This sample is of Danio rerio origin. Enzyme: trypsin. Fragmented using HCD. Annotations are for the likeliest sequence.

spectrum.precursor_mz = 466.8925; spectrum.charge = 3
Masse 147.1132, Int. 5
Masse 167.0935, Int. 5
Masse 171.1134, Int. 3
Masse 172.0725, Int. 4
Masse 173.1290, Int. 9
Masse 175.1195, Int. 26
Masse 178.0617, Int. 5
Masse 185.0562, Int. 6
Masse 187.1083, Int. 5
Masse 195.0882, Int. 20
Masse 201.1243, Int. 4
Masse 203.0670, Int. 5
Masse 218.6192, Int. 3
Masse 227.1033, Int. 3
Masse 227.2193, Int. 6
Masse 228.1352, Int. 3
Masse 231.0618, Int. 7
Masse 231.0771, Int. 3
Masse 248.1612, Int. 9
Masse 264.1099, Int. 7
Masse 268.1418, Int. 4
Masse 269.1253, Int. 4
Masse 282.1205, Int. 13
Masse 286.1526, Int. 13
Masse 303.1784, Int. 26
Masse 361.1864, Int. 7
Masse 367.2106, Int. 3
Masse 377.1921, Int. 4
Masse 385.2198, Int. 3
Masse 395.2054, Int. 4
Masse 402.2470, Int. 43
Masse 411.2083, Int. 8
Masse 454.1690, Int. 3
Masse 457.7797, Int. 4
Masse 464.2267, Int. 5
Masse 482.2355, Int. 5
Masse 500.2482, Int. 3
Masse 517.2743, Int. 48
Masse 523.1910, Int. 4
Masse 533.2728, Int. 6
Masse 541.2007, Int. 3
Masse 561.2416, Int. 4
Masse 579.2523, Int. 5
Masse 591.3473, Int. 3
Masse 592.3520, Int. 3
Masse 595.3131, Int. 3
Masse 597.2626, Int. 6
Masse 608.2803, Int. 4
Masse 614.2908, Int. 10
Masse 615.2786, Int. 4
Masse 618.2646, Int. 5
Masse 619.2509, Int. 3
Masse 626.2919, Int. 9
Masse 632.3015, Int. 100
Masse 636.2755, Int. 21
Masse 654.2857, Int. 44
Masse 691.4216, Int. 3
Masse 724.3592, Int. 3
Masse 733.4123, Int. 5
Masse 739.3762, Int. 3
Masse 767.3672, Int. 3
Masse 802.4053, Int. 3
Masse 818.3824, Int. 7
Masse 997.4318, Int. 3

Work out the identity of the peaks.
175.1195 y1; 303.1784 y2; 402.2470 y3; 517.2743 y4; 632.3015 y5; 802.4053 y7; 195.0882 b2; 282.1205 b3; 395.2054 b4; 482.2355 b5; 597.2626 b6; 654.2857 b7; 767.3672 b8; 997.4318 b10; 286.1526 y2-NH3; 385.2198 y3-NH3; 500.2482 y4-NH3; 614.2908 y5-H2O; 615.2786 y5-NH3; 264.1099 b3-H2O; 377.1921 b4-H2O; 464.2267 b5-H2O; 579.2523 b6-H2O; 636.2755 b7-H2O; 167.0935 a2; 367.2106 a4; 626.2919 a7; 739.3762 a8; 171.1134 GL internal; 173.1290 SL-CO internal; 185.0562 SD-H2O internal; 201.1243 SL internal; 203.0670 SD internal; 228.1352 VQ internal; 231.0618 DD internal

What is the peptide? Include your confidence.
GHSLSDGLDDVQR
Match confidence: 0.99

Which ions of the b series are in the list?
b2, b3, b4, b5, b6, b7, b8 and b10.

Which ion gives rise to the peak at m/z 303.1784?
mz=303.1784; ion=y2; description=the last 2 residues (QR), charge 1+

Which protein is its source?
Metaxin-2 (mtx2, Q6WFZ4), residues 96 to 108.